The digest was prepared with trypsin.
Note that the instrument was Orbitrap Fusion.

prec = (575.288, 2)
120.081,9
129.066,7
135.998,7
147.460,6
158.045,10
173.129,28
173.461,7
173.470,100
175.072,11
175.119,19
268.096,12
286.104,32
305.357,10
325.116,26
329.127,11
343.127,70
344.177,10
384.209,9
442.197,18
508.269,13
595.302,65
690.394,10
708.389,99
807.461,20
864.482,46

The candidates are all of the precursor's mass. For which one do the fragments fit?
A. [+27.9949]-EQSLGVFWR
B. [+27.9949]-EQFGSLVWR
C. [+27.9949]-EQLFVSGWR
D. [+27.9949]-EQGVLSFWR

Best fit: D
Matched b and y ions per candidate: 5 for A, 4 for B, 4 for C and 10 for D.

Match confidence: 90%
Annotation: {"120.081": "immonium F", "158.045": "b1", "175.119": "y1", "268.096": "b2-H2O", "286.104": "b2", "325.116": "b3-H2O", "343.127": "b3", "344.177": "y2-NH3", "442.197": "b4", "508.269": "y3", "595.302": "y4", "708.389": "y5", "807.461": "y6", "864.482": "y7"}